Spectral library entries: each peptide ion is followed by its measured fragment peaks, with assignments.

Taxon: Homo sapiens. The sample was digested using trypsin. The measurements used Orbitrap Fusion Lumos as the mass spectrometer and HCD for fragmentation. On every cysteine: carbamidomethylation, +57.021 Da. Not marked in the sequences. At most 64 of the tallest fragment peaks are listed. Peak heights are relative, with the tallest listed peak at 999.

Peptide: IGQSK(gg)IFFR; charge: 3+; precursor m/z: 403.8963
(110.071, 105)
(115.050, 83)
(120.080, 545) = immonium F
(129.065, 84)
(129.102, 254)
(130.065, 99)
(141.101, 132)
(147.112, 137)
(149.071, 128)
(157.323, 97)
(158.093, 108) = y1-NH3
(159.091, 409)
(169.059, 108)
(170.059, 390)
(171.112, 113) = b2
(175.118, 522) = y1
(177.380, 108)
(178.220, 983)
(186.087, 197)
(233.164, 199)
(262.150, 899)
(262.895, 109)
(267.146, 149)
(288.862, 108)
(299.171, 141) = b3
(322.186, 386) = y2
(386.181, 366)
(469.255, 999) = y3
(490.264, 222)
(504.269, 123)
(546.286, 146)
(582.341, 657) = y4
(621.304, 403)
(854.486, 193)
(911.517, 267) = y6
ID confidence: high

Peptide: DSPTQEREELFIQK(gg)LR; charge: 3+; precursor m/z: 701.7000
(157.236, 123)
(161.353, 125)
(171.111, 114)
(173.130, 100)
(175.070, 159) = a2
(175.118, 139) = y1
(178.205, 383)
(178.225, 878)
(183.112, 147)
(201.122, 159)
(211.107, 111)
(227.108, 111)
(239.113, 139)
(288.205, 148) = y2
(492.243, 153)
(530.340, 242) = y3
(552.277, 138)
(572.319, 135)
(634.349, 346) = y14 3+
(634.681, 505) = y14 3+ 13C
(658.400, 640) = y4
(693.371, 126)
(771.483, 532) = y5
(843.451, 131) = y12-NH3 2+
(851.966, 198) = y12 2+
(902.489, 504) = y13 2+
(918.552, 269) = y6
(929.930, 444)
(942.504, 196) = y14-NH3 2+
(951.018, 999) = y14 2+
(1185.522, 220)
(1332.608, 185) = b11
ID confidence: high